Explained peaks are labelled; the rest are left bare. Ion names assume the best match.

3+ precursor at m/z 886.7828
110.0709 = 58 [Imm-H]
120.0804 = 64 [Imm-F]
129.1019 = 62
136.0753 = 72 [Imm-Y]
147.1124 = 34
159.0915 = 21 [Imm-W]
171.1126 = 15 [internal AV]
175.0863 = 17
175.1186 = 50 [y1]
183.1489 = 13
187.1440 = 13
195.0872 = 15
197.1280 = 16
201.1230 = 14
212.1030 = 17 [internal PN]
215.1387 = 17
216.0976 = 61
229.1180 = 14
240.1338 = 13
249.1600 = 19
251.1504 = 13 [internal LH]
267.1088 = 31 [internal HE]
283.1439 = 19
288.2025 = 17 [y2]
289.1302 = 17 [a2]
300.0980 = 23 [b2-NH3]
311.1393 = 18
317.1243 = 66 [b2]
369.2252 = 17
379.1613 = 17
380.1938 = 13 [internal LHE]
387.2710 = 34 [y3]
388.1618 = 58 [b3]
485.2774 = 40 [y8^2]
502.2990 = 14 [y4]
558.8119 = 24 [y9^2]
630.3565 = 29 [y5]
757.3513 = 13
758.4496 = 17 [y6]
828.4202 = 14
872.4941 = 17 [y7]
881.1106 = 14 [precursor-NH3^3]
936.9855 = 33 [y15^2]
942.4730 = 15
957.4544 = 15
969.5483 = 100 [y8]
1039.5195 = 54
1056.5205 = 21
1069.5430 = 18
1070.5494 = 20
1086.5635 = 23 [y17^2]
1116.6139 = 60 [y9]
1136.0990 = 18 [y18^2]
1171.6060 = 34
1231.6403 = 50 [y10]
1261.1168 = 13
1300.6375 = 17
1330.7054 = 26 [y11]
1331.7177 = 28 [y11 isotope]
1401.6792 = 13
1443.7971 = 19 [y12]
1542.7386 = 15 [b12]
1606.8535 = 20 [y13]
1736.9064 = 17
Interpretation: NW(ox)AVWLHEYLVDFPNKQDVLR [likely, 75%]
Neutral mass: 2657.327 Da

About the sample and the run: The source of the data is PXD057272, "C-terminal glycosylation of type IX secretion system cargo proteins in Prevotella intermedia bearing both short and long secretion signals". Sample organism: Prevotella intermedia ATCC 25611 = DSM 20706. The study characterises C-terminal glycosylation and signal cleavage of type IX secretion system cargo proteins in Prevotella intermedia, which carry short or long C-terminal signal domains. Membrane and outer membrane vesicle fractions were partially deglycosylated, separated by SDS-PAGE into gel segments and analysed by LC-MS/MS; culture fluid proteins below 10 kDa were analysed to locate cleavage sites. Sample conditions: strain: ATCC 25611; medium: brain-heart infusion and tryptic soy broth with hemin, vitamin K and cysteine; time: 24 h growth. Proteolytic enzyme: trypsin. These spectra were measured on Orbitrap Fusion Lumos.